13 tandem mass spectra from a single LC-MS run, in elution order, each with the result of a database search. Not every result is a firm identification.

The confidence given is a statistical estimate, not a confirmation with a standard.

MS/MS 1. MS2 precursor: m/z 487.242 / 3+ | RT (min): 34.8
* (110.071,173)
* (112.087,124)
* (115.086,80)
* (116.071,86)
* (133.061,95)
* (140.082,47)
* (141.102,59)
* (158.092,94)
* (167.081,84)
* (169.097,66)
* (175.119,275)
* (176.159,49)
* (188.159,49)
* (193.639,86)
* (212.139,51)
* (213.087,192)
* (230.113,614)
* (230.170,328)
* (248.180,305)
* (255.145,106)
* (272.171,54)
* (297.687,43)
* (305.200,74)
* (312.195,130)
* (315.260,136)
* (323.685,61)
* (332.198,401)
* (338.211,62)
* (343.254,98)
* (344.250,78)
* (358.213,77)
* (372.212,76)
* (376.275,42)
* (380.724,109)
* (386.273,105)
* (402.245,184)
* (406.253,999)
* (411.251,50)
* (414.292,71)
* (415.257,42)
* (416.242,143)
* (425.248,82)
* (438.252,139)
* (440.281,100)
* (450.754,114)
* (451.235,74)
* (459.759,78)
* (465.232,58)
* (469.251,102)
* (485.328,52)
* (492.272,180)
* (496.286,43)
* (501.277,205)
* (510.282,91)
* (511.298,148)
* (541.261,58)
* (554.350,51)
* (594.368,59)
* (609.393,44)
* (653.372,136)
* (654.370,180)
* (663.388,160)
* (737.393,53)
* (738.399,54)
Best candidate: [+229.1629]-RAHS[+79.9663]PASTLPN (prob. 0.99)
Peaks accounted for: 133.06 -> y1 | 230.11 -> y2 | 386.27 -> b1 | 193.64 -> b1++ | 594.37 -> b3 | 297.69 -> b3++ | 465.23 -> b6++ | 213.09 -> y2-NH3 | 440.28 -> b2-NH3 | 663.39 -> b4-H3PO4 | 332.20 -> b4-H3PO4++ | 380.72 -> b5-H3PO4++ | 416.24 -> b6-H3PO4++ | 459.76 -> b7-H3PO4++ | 510.28 -> b8-H3PO4++ | 110.07 -> immonium H | 112.09 -> immonium R-NH3 | 230.17 -> tag ion

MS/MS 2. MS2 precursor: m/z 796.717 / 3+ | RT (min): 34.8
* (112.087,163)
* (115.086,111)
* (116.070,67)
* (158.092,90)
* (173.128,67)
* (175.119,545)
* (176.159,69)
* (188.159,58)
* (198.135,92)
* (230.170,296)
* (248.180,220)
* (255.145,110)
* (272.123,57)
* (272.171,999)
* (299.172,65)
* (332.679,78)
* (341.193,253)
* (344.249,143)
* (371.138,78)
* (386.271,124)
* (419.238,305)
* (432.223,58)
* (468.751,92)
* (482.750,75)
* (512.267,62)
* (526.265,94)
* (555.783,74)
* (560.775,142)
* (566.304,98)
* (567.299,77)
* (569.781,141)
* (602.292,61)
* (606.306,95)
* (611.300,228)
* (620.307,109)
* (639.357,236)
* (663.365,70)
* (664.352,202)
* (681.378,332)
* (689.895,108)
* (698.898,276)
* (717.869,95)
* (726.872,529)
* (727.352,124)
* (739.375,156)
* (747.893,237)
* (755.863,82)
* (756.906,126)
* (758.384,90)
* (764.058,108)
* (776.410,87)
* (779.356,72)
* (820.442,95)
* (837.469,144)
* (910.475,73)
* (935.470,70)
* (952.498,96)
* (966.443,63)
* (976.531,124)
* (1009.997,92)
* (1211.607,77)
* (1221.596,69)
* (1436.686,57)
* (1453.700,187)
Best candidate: [+229.1629]-RSSSESTSSTVN[+0.9840]GVPS[+79.9663]RSPR (prob. 0.90)
Peaks accounted for: 175.12 -> y1 | 272.17 -> y2 | 779.36 -> y6 | 386.27 -> b1 | 776.41 -> b5 | 432.22 -> b6++ | 482.75 -> b7++ | 526.27 -> b8++ | 569.78 -> b9++ | 620.31 -> b10++ | 1453.70 -> b12 | 727.35 -> b12++ | 755.86 -> b13++ | 158.09 -> y1-NH3 | 255.15 -> y2-NH3 | 341.19 -> y3-H2O | 681.38 -> y6-H3PO4 | 837.47 -> y8-H3PO4 | 419.24 -> y8-H3PO4++ | 952.50 -> y9-H3PO4 | 560.78 -> b9-H2O++ | 1221.60 -> b10-H2O | 611.30 -> b10-H2O++ | 1010.00 -> b18-H3PO4++ | 764.06 -> precursor-H3PO4+++ | 272.12 -> VN[+0.9840]G internal | 112.09 -> immonium R-NH3 | 230.17 -> tag ion

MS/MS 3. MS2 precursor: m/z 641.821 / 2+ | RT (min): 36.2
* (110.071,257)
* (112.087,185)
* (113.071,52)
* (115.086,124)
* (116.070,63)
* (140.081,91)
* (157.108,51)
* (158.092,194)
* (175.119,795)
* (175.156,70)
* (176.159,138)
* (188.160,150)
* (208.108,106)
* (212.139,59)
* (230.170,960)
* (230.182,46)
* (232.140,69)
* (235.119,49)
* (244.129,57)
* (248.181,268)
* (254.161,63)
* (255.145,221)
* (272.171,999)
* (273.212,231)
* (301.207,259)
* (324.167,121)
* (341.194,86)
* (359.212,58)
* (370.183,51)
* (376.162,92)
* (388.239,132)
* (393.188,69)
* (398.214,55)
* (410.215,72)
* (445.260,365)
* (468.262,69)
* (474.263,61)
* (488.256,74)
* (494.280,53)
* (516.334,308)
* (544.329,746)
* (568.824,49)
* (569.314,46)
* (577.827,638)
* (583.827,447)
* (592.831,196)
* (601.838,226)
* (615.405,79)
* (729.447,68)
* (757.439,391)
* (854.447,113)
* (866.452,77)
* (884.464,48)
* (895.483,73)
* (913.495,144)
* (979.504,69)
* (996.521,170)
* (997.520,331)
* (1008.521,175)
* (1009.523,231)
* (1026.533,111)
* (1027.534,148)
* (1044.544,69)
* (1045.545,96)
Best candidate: [+229.1629]-ASGVVNSS[+79.9663]PR (prob. 0.99)
Peaks accounted for: 175.12 -> y1 | 272.17 -> y2 | 301.21 -> b1 | 388.24 -> b2 | 445.26 -> b3 | 544.33 -> b4 | 757.44 -> b6 | 157.11 -> y1-H2O | 158.09 -> y1-NH3 | 254.16 -> y2-H2O | 255.15 -> y2-NH3 | 341.19 -> y3-H3PO4 | 884.46 -> y9-H3PO4 | 913.50 -> b8-H3PO4 | 273.21 -> a1 | 516.33 -> a4 | 729.45 -> a6 | 592.83 -> precursor-H3PO4++ | 244.13 -> SGV internal | 112.09 -> immonium R-NH3 | 230.17 -> tag ion

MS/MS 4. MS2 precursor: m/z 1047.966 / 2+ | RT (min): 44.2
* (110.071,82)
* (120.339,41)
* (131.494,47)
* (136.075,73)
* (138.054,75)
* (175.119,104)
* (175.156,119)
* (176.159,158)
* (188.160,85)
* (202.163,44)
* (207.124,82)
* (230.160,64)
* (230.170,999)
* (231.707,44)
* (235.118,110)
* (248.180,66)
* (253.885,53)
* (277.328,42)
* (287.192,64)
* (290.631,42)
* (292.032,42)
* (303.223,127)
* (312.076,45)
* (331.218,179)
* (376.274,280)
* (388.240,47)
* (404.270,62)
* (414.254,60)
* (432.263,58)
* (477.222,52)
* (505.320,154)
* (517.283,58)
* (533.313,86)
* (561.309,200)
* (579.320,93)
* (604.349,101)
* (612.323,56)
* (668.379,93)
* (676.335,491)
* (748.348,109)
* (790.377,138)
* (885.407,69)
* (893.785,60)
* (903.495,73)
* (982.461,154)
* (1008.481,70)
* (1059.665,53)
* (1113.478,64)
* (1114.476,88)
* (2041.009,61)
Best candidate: [+229.1629]-TTEN[+0.9840]NYC[+57.0215]PHY[+79.9663]EK[+229.1629] (prob. 0.90)
Peaks accounted for: 376.27 -> y1 | 505.32 -> y2 | 748.35 -> y3 | 885.41 -> y4 | 982.46 -> y5 | 331.22 -> b1 | 432.26 -> b2 | 561.31 -> b3 | 676.34 -> b4 | 790.38 -> b5 | 1113.48 -> b7 | 414.25 -> b2-H2O | 303.22 -> a1 | 404.27 -> a2 | 533.31 -> a3 | 207.12 -> PH-CO internal | 235.12 -> PH internal | 110.07 -> immonium H | 136.08 -> immonium Y | 230.17 -> tag ion

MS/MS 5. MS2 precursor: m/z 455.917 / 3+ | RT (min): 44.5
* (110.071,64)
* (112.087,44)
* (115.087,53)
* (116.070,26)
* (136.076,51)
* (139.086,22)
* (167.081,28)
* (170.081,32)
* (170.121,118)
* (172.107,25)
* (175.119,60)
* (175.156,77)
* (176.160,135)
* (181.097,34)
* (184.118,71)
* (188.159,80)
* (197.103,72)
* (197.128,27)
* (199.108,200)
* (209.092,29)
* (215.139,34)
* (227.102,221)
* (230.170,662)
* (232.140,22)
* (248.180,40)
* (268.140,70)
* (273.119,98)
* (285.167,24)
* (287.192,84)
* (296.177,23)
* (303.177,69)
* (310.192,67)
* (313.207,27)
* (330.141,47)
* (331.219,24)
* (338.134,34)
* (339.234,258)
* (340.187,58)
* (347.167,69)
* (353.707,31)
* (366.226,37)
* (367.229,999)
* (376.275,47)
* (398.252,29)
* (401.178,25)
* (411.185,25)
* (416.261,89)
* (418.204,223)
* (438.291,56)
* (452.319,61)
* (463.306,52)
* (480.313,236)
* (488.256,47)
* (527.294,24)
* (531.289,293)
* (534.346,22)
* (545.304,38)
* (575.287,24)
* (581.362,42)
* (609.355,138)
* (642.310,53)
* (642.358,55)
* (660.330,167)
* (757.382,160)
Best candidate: [+229.1629]-HIEPELAGRD (prob. 0.99)
Peaks accounted for: 347.17 -> y3 | 418.20 -> y4 | 531.29 -> y5 | 660.33 -> y6 | 757.38 -> y7 | 367.23 -> b1 | 184.12 -> b1++ | 480.31 -> b2 | 609.36 -> b3 | 353.71 -> b4++ | 273.12 -> y2-NH3 | 330.14 -> y3-NH3 | 401.18 -> y4-NH3 | 296.18 -> b3-H2O++ | 339.23 -> a1 | 452.32 -> a2 | 581.36 -> a3 | 199.11 -> EP-CO internal | 209.09 -> EP-H2O internal | 227.10 -> EP internal | 285.17 -> AGR internal | 340.19 -> IEP internal | 398.25 -> LAGR internal | 110.07 -> immonium H | 112.09 -> immonium R-NH3 | 230.17 -> tag ion

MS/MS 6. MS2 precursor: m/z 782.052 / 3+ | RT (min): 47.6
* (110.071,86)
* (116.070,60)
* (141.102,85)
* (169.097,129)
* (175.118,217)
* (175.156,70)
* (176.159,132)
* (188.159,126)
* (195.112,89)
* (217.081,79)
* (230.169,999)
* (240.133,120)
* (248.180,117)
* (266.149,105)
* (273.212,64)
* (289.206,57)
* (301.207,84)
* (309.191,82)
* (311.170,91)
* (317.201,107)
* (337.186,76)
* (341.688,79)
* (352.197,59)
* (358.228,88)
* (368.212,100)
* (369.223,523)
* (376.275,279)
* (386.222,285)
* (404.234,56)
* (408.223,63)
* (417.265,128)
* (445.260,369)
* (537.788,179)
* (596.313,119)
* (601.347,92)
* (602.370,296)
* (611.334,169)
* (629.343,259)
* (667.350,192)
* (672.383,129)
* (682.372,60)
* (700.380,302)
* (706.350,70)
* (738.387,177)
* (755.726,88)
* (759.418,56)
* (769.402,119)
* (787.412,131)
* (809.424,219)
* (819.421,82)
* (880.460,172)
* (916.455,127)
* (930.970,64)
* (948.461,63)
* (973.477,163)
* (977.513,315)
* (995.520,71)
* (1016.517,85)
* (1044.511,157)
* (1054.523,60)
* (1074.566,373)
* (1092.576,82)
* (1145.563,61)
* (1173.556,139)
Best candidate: [+229.1629]-SS[+79.9663]PEK[+229.1629]EAEEGC[+57.0215]PEK[+229.1629] (prob. 0.75); alternatively other (prob. 0.25)
Peaks accounted for: 376.28 -> y1 | 602.37 -> y3 | 819.42 -> y5 | 948.46 -> y6 | 930.97 -> y12++ | 317.20 -> b1 | 386.22 -> b2-H3PO4 | 289.21 -> a1 | 230.17 -> tag ion

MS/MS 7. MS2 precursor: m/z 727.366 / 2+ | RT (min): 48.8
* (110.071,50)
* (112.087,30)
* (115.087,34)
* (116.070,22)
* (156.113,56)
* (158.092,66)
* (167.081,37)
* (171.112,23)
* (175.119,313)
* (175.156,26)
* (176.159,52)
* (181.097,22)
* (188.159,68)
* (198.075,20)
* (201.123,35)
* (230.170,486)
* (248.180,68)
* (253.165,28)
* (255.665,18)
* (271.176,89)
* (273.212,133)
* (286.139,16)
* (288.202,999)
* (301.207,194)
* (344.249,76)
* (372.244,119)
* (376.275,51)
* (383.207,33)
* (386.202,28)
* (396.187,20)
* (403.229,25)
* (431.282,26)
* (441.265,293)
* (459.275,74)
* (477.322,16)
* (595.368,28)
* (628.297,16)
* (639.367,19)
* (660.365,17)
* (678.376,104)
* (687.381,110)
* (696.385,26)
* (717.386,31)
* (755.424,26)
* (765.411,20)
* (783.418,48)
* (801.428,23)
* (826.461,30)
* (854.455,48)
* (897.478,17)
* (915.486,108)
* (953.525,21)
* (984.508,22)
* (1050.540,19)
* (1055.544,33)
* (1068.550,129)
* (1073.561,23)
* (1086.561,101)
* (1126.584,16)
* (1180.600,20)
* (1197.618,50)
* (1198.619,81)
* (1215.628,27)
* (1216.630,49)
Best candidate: [+229.1629]-AAS[+79.9663]PTGSAVDIR (prob. 0.95)
Peaks accounted for: 175.12 -> y1 | 288.20 -> y2 | 403.23 -> y3 | 660.37 -> y6 | 717.39 -> y7 | 915.49 -> y9 | 301.21 -> b1 | 372.24 -> b2 | 158.09 -> y1-NH3 | 271.18 -> y2-NH3 | 386.20 -> y3-NH3 | 897.48 -> y9-H2O | 984.51 -> y10-H3PO4 | 1055.54 -> y11-H3PO4 | 441.27 -> b3-H3PO4 | 639.37 -> b5-H3PO4 | 696.39 -> b6-H3PO4 | 783.42 -> b7-H3PO4 | 854.46 -> b8-H3PO4 | 953.53 -> b9-H3PO4 | 1068.55 -> b10-H3PO4 | 273.21 -> a1 | 344.25 -> a2 | 678.38 -> precursor-H3PO4++ | 171.11 -> AV internal | 286.14 -> AVD internal | 112.09 -> immonium R-NH3 | 230.17 -> tag ion

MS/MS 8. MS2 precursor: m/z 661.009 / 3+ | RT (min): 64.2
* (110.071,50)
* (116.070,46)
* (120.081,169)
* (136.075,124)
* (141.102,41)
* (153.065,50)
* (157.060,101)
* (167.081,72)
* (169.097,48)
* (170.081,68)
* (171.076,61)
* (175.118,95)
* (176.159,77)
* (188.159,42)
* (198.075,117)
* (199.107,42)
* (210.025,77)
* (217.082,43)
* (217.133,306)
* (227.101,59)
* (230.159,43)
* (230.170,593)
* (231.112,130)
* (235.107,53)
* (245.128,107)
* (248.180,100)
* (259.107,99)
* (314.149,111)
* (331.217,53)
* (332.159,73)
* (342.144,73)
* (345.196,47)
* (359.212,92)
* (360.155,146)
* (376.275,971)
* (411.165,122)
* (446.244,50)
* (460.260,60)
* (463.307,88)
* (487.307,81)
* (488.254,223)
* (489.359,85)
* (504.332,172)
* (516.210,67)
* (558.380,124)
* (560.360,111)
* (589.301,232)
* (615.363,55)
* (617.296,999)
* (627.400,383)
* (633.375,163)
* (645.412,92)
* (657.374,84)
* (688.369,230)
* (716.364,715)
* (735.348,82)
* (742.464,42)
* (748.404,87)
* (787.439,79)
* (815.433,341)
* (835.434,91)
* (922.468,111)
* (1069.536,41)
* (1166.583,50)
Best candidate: [+229.1629]-EEEVVPFSSDEQK[+229.1629] (prob. 0.99)
Peaks accounted for: 376.28 -> y1 | 504.33 -> y2 | 633.38 -> y3 | 748.40 -> y4 | 835.43 -> y5 | 922.47 -> y6 | 1069.54 -> y7 | 1166.58 -> y8 | 359.21 -> b1 | 488.25 -> b2 | 617.30 -> b3 | 716.36 -> b4 | 815.43 -> b5 | 487.31 -> y2-NH3 | 615.36 -> y3-H2O | 331.22 -> a1 | 460.26 -> a2 | 589.30 -> a3 | 688.37 -> a4 | 787.44 -> a5 | 217.13 -> PF-CO internal | 235.11 -> FS internal | 245.13 -> PF internal | 314.15 -> PFS-H2O internal | 332.16 -> PFS internal | 120.08 -> immonium F | 230.17 -> tag ion

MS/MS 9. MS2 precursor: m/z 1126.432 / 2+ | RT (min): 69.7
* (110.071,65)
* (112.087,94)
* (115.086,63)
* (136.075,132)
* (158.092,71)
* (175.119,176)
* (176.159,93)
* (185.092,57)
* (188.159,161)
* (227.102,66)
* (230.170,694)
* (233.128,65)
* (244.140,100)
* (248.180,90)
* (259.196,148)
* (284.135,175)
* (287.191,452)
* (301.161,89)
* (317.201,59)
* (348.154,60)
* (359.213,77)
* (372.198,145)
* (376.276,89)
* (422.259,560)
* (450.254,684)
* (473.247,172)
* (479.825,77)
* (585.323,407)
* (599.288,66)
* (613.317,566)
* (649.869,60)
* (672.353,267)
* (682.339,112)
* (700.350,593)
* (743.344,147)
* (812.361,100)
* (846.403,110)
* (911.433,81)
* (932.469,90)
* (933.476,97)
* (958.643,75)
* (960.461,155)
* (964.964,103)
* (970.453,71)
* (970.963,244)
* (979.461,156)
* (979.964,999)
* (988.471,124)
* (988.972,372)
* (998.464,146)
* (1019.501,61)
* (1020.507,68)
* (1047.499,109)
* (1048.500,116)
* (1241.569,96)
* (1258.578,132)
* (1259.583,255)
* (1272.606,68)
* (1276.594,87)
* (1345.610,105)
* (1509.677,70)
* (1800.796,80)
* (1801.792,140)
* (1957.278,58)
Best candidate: [+229.1629]-GYYSPYSVS[+79.9663]GSGS[+79.9663]TAGS[+79.9663]R (prob. 0.40); alternatively [+229.1629]-GYYSPYSVS[+79.9663]GS[+79.9663]GSTAGS[+79.9663]R (prob. 0.35); alternatively [+229.1629]-GYYSPYSVSGS[+79.9663]GS[+79.9663]TAGS[+79.9663]R (prob. 0.10); alternatively other (prob. 0.15)
Localization is not certain.
Peaks accounted for for the first candidate: 175.12 -> y1 | 287.19 -> b1 | 450.25 -> b2 | 613.32 -> b3 | 700.35 -> b4 | 960.46 -> b6 | 1047.50 -> b7 | 158.09 -> y1-NH3 | 244.14 -> y2-H3PO4 | 301.16 -> y3-H3PO4 | 372.20 -> y4-H3PO4 | 473.25 -> y5-H3PO4 | 682.34 -> b4-H2O | 1272.61 -> b10-H3PO4 | 259.20 -> a1 | 422.26 -> a2 | 585.32 -> a3 | 672.35 -> a4 | 932.47 -> a6 | 1019.50 -> a7 | 185.09 -> SP internal | 348.15 -> YSP internal | 112.09 -> immonium R-NH3 | 136.08 -> immonium Y | 230.17 -> tag ion | 933.48 -> a6 isotope | 1020.51 -> a7 isotope | 1048.50 -> b7 isotope

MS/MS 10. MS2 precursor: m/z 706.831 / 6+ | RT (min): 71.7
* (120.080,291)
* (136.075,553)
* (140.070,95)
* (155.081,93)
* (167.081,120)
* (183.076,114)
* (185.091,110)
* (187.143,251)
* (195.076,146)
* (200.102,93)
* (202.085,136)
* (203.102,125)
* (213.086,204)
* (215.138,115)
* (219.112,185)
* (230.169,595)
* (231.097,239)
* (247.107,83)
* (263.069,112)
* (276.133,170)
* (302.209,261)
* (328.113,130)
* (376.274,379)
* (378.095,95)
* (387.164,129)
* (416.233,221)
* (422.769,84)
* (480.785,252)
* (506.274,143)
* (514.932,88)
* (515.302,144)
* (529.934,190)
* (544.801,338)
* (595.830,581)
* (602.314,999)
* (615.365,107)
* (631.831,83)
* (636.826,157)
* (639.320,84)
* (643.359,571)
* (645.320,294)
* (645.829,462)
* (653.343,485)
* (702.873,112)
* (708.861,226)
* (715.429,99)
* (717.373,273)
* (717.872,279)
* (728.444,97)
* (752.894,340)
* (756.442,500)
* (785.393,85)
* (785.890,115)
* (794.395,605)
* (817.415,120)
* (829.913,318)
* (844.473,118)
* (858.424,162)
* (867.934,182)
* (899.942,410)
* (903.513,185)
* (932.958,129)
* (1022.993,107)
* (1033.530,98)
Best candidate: [+229.1629]-K[+229.1629]QEEDDSLS[+79.9663]DAGTYT[+79.9663]IETEAQDTEVEEARK[+229.1629] isolated at M+1 (prob. 0.25); alternatively [+229.1629]-K[+229.1629]QEEDDS[+79.9663]LSDAGTYT[+79.9663]IETEAQDTEVEEARK[+229.1629] isolated at M+1 (prob. 0.20); alternatively [+229.1629]-K[+229.1629]QEEDDSLS[+79.9663]DAGTY[+79.9663]TIETEAQDTEVEEARK[+229.1629] isolated at M+1 (prob. 0.15); alternatively [+229.1629]-K[+229.1629]QEEDDS[+79.9663]LSDAGTY[+79.9663]TIETEAQDTEVEEARK[+229.1629] isolated at M+1 (prob. 0.10); alternatively other (prob. 0.30)
Localization is not certain.
Peaks accounted for for the first candidate: 376.27 -> y1 | 302.21 -> y3++ | 480.79 -> y6++ | 595.83 -> y8++ | 653.34 -> y9++ | 717.37 -> y10++ | 752.89 -> y11++ | 817.42 -> y12++ | 867.93 -> y13++ | 422.77 -> b3++ | 544.80 -> b5++ | 602.31 -> b6++ | 645.83 -> b7++ | 715.43 -> y4-NH3 | 844.47 -> y5-NH3 | 708.86 -> y10-NH3++ | 636.83 -> b7-H2O++ | 794.40 -> b10-H3PO4++ | 829.91 -> b11-H3PO4++ | 858.42 -> b12-H3PO4++ | 200.10 -> AQ internal | 203.10 -> ET-CO internal | 213.09 -> ET-H2O internal | 231.10 -> ET internal | 136.08 -> immonium Y | 230.17 -> tag ion | 717.87 -> y10++ isotope

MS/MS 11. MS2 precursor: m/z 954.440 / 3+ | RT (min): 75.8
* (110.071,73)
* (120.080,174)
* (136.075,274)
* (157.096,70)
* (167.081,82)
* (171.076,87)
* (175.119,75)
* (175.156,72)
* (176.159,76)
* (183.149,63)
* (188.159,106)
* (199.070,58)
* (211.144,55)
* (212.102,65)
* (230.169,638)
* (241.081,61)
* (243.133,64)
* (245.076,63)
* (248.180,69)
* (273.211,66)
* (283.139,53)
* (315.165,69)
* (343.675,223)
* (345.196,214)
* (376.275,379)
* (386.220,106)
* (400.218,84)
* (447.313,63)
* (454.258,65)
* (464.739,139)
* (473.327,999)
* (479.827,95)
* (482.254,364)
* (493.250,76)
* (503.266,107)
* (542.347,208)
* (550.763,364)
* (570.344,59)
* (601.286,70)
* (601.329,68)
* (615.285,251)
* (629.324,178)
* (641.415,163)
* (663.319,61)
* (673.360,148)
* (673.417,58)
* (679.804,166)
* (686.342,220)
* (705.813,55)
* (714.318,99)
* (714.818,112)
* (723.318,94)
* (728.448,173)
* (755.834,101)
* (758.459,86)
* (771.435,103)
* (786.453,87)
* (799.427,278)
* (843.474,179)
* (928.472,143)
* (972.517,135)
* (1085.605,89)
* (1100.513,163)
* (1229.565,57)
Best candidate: [+229.1629]-DHFGLEGDEESTMLEDSVS[+79.9663]PK[+229.1629] isolated at M+1 (prob. 0.99)
Peaks accounted for: 376.28 -> y1 | 473.33 -> y2 | 345.20 -> b1 | 482.25 -> b2 | 629.32 -> b3 | 315.17 -> b3++ | 686.34 -> b4 | 343.68 -> b4++ | 799.43 -> b5 | 400.22 -> b5++ | 928.47 -> b6 | 464.74 -> b6++ | 493.25 -> b7++ | 1100.51 -> b8 | 550.76 -> b8++ | 1229.57 -> b9 | 615.29 -> b9++ | 679.80 -> b10++ | 723.32 -> b11++ | 542.35 -> y3-H3PO4 | 641.42 -> y4-H3PO4 | 728.45 -> y5-H3PO4 | 843.47 -> y6-H3PO4 | 972.52 -> y7-H3PO4 | 1085.61 -> y8-H3PO4 | 714.32 -> b11-H2O++ | 454.26 -> a2 | 601.33 -> a3 | 771.44 -> a5 | 243.13 -> LE internal | 245.08 -> DE internal | 110.07 -> immonium H | 120.08 -> immonium F | 230.17 -> tag ion | 714.82 -> b11-H2O++ isotope

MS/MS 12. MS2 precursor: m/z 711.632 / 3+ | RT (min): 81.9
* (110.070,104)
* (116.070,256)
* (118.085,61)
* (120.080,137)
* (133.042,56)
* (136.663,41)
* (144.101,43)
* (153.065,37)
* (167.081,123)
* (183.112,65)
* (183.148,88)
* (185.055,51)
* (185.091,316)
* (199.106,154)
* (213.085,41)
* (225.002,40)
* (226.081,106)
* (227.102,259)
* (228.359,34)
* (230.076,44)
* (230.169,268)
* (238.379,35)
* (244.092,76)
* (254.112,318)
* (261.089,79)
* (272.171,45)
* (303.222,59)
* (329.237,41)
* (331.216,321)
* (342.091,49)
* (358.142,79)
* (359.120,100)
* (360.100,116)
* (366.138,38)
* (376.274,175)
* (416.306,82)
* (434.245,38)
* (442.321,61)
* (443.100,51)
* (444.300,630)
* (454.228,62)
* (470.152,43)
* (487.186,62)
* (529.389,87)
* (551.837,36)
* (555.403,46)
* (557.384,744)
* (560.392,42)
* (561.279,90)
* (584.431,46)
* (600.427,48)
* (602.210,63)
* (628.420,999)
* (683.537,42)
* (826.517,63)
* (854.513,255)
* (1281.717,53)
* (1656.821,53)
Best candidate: [+229.1629]-TLLAPEMEDNEMSC[+57.0215]S[+79.9663]P (prob. 0.90); alternatively [+229.1629]-TLLAPEMEDNEMS[+79.9663]C[+57.0215]SP (prob. 0.10)
Localization is not certain.
Peaks accounted for for the first candidate: 116.07 -> y1 | 443.10 -> y3 | 331.22 -> b1 | 444.30 -> b2 | 557.38 -> b3 | 628.42 -> b4 | 854.51 -> b6 | 185.09 -> y2-H3PO4 | 303.22 -> a1 | 416.31 -> a2 | 529.39 -> a3 | 600.43 -> a4 | 826.52 -> a6 | 199.11 -> PE-CO internal | 226.08 -> NE-H2O internal | 227.10 -> PE internal | 230.08 -> DN internal | 244.09 -> NE internal | 261.09 -> EM internal | 358.14 -> PEM internal | 359.12 -> EDN internal | 487.19 -> PEME internal | 602.21 -> PEMED internal | 133.04 -> immonium C(cam) | 230.17 -> tag ion

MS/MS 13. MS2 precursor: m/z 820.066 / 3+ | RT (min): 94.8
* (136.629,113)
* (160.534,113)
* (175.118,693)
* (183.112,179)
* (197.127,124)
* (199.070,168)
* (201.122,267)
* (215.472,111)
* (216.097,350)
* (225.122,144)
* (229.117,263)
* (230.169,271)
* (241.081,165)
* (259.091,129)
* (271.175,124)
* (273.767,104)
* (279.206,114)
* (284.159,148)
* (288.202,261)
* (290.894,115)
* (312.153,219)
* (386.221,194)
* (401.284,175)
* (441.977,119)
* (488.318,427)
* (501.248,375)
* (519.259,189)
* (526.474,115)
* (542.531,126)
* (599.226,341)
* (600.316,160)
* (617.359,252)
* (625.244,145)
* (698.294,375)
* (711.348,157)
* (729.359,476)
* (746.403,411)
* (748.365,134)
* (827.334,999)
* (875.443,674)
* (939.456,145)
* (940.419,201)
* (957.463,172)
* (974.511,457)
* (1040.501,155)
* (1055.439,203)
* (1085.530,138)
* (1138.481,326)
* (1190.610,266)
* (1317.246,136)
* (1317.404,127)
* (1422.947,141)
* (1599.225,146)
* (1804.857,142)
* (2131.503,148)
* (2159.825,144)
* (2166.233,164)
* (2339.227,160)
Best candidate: [+229.1629]-SS[+79.9663]DVELDTLSQVEEESLLR (prob. 0.75); alternatively [+229.1629]-S[+79.9663]SDVELDTLSQVEEESLLR (prob. 0.25)
Localization is not certain.
Peaks accounted for for the first candidate: 175.12 -> y1 | 288.20 -> y2 | 401.28 -> y3 | 488.32 -> y4 | 617.36 -> y5 | 746.40 -> y6 | 875.44 -> y7 | 974.51 -> y8 | 599.23 -> b3 | 698.29 -> b4 | 827.33 -> b5 | 940.42 -> b6 | 1055.44 -> b7 | 271.18 -> y2-NH3 | 386.22 -> b2-H3PO4 | 501.25 -> b3-H3PO4 | 600.32 -> b4-H3PO4 | 729.36 -> b5-H3PO4 | 957.46 -> b7-H3PO4 | 1138.48 -> b8-H2O | 183.11 -> LS-H2O internal | 201.12 -> LS internal | 216.10 -> SQ internal | 229.12 -> VE internal | 241.08 -> EE-H2O internal | 259.09 -> EE internal | 230.17 -> tag ion

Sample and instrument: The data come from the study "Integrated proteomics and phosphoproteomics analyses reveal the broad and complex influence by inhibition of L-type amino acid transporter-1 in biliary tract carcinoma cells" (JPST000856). Organism(s): Homo sapiens. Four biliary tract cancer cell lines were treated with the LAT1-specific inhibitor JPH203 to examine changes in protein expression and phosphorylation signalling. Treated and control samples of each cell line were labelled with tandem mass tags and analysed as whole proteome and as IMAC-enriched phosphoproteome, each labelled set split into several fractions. Digestion was done with trypsin. The experiment used Q Exactive as its mass spectrometer.